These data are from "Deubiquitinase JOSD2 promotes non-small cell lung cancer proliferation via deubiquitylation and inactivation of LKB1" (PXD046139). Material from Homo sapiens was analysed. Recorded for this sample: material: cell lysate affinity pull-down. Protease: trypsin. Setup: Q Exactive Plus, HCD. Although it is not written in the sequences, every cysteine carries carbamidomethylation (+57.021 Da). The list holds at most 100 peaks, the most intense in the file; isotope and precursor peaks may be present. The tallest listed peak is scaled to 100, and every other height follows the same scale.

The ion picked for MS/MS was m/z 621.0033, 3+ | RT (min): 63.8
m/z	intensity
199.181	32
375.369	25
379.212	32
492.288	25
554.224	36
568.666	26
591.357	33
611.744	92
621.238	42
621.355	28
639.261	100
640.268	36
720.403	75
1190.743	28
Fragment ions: 379.212 y(3) +FGR, 492.288 y(4) +L, 591.357 y(5) +V, 720.403 y(6) +E
Call: KYHSGPASSLIEVLFGR
ID confidence: 90%
Modifications: none | Formula: C85H133N23O24 | Mass error: -0.7 ppm | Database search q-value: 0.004 | Source protein: DNA-binding protein SMUBP-2 (IGHMBP2, P38935) | Location: 157-173 | Protein's organism: Homo sapiens | Neutral mass: 1859.988 Da